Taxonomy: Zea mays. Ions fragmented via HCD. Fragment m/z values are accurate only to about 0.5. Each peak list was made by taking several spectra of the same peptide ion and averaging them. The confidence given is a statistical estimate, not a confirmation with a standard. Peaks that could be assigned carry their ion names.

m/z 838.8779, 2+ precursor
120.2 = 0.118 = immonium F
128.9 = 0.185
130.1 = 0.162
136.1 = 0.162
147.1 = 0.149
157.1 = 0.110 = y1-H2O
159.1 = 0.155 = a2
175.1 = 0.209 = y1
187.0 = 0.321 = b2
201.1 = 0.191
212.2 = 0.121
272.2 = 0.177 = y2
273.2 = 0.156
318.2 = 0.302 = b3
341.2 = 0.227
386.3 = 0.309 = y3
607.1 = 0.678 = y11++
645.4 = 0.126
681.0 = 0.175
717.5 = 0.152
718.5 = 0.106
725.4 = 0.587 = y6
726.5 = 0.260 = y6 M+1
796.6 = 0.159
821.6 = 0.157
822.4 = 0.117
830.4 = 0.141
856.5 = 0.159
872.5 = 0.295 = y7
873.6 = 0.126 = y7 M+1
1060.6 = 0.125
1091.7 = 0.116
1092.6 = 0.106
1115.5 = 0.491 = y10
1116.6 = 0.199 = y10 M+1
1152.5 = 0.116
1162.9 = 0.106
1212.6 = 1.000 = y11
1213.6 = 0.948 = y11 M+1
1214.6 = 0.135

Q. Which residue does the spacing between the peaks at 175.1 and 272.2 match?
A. The difference is 97.1, which corresponds to proline (P), residue mass 97.1.

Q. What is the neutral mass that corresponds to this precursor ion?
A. Taking the proton mass 1.00728 off the m/z and then multiplying by 2 gives 1675.741 Da.

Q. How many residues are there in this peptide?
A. Residue count: 15.

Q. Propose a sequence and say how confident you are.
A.
1. GEMFPGGEFPNQNPR [almost certain, 99%]

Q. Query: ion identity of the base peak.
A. The peak at m/z 1212.6 belongs to y11, i.e. the last 11 residues (PGGEFPNQNPR), charge 1+.